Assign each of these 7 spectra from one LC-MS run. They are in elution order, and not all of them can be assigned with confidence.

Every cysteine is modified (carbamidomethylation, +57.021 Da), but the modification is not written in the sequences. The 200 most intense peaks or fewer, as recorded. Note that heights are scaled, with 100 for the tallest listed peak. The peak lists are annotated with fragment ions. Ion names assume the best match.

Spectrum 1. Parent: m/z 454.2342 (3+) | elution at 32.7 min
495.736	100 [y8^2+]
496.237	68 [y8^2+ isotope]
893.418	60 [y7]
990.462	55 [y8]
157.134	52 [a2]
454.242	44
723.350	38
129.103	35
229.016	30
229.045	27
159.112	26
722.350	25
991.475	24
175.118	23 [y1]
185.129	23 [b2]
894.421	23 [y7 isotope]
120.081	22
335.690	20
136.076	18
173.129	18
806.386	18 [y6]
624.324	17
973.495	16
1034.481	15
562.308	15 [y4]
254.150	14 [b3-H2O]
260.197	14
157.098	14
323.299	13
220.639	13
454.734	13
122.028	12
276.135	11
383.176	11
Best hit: LASVPSEDVCKR - confident

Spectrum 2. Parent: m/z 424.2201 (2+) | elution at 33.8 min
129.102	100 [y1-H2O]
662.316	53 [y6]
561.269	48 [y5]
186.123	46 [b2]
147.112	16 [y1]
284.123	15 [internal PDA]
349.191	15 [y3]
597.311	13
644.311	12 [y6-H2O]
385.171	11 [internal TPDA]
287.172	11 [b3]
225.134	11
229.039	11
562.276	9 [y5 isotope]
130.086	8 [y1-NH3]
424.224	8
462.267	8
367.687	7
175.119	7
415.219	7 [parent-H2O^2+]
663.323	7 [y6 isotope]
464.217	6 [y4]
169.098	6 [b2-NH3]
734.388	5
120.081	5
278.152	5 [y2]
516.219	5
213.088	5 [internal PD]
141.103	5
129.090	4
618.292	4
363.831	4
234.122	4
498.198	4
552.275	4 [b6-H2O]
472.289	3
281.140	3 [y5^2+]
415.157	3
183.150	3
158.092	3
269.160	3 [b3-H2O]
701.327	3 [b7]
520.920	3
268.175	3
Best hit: GKTPDAMK - confident

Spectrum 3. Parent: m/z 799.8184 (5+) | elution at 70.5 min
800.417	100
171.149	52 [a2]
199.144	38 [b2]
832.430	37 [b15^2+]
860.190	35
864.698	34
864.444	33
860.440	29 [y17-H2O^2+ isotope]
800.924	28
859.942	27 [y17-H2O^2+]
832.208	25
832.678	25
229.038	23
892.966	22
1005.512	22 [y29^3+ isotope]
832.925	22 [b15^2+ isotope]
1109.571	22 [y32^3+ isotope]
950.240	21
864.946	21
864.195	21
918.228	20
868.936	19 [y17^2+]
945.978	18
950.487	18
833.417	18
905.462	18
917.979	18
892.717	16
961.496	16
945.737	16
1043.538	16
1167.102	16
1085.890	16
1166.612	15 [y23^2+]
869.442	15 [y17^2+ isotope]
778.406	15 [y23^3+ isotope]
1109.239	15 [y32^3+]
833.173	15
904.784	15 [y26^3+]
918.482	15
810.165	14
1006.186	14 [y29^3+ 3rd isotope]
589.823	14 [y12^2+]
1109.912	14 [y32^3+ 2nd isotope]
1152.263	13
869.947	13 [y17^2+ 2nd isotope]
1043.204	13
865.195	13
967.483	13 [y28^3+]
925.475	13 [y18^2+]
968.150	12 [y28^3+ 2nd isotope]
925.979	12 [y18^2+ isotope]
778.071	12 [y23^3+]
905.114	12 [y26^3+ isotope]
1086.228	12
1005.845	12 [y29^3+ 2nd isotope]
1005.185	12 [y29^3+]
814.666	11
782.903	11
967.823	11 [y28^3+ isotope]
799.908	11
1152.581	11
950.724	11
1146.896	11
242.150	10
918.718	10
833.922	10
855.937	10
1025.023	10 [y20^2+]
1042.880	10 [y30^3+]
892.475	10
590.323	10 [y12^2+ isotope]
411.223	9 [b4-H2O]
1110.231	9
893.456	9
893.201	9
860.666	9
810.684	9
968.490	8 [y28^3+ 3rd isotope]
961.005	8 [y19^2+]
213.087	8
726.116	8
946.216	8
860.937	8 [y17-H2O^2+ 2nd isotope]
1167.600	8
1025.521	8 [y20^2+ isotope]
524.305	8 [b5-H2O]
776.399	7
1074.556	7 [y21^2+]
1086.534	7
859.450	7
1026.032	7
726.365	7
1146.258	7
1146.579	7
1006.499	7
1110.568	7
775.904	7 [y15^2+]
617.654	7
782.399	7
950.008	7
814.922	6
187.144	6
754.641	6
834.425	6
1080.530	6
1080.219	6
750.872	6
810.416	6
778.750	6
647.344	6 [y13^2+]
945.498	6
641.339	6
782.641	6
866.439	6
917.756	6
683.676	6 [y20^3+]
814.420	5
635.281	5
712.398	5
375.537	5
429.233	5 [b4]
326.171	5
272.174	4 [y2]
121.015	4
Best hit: VVETIQAQLLSTHDQPSVQALADEKN(+0.98)GAQTRPAGAPPR - probable

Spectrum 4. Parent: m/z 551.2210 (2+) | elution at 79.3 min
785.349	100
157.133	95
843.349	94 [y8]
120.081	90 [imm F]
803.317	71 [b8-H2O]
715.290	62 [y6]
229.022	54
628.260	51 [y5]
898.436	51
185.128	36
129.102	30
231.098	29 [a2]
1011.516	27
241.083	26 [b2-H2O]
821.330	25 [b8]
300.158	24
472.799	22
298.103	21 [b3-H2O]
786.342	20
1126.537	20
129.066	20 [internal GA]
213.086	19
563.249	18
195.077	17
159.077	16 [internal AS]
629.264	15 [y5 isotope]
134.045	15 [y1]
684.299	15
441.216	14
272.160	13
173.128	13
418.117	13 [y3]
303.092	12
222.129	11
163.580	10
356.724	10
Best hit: EEGASPLDFD and a sodium ion in place of a proton (+21.982 Da), position not fixed by the fragments - probable

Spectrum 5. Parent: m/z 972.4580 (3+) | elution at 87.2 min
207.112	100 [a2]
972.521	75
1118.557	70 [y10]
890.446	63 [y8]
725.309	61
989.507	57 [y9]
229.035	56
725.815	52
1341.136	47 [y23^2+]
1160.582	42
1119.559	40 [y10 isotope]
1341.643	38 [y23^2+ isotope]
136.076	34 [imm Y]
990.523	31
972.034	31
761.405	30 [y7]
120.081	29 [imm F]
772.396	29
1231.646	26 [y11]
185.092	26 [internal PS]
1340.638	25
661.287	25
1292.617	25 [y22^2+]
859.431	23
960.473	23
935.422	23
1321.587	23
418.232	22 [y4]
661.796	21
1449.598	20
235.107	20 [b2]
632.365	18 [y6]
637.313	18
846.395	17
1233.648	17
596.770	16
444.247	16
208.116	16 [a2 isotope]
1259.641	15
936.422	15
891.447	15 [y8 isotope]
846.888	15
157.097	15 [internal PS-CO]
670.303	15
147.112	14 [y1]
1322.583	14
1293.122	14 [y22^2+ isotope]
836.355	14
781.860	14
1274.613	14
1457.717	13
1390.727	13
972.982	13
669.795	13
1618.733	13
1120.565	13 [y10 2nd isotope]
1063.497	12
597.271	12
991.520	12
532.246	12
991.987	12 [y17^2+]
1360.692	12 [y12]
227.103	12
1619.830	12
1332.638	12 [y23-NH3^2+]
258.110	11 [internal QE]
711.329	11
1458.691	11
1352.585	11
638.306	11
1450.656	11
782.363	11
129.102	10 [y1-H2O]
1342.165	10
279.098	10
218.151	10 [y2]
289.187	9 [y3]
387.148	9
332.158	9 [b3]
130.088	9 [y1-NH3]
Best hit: SFPSYYTSHVQEEQ(+0.98)IEVEETIEAAK - possible; SFPSYYTSHVQEEQIEVEETIEAAK selected as M+1 - unlikely; SFPSYYTSHVQ(+0.98)EEQIEVEETIEAAK - unlikely

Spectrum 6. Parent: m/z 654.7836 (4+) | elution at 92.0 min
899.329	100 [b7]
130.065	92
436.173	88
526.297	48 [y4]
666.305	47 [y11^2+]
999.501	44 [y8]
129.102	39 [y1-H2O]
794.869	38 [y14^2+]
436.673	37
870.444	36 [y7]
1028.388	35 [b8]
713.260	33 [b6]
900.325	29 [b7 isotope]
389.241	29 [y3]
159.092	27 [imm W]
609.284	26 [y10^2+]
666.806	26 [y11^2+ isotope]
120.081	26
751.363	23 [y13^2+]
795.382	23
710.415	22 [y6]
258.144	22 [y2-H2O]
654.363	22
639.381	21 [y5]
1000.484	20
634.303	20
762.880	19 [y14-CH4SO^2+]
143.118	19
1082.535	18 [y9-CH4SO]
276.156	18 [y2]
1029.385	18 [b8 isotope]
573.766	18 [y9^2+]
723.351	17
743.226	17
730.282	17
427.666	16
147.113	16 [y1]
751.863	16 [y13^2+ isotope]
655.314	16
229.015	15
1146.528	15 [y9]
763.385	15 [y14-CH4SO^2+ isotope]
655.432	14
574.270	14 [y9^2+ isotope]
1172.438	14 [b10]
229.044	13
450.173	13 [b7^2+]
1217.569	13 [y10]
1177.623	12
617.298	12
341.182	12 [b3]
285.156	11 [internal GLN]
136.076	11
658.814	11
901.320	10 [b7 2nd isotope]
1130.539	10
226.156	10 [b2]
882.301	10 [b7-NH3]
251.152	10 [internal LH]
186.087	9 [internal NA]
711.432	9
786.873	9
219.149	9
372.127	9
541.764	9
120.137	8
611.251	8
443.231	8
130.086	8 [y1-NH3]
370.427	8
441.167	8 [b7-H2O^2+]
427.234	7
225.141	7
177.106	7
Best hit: KPDCD(-18.01)DWESGLNAM(+15.99)ECALHLEK - possible; KPDCDD(-18.01)WESGLNAM(+15.99)ECALHLEK - possible; KPD(-18.01)CDDWESGLNAM(+15.99)ECALHLEK - unlikely

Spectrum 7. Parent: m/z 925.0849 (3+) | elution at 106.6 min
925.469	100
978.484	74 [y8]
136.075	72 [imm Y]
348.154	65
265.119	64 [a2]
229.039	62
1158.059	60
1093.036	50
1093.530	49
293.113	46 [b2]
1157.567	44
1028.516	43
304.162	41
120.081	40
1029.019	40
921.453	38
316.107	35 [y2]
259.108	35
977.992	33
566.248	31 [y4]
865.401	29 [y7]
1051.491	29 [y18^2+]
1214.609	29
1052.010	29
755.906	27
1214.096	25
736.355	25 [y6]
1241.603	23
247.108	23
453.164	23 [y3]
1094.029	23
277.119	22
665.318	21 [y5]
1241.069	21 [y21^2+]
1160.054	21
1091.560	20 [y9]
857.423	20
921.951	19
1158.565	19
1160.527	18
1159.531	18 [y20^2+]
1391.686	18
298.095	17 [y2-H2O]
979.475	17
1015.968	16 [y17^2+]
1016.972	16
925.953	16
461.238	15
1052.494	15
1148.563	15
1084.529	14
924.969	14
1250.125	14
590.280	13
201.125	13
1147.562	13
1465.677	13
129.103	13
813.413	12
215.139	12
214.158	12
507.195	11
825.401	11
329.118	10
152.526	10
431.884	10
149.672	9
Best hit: EYYSEADASHCIQQILEAVLHCH - confident

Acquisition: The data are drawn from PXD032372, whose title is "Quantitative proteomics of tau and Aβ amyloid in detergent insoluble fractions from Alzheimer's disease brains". Sample source (organism): Homo sapiens. Digest: trypsin. Instrument used: Orbitrap Eclipse. Fragmentation used: HCD.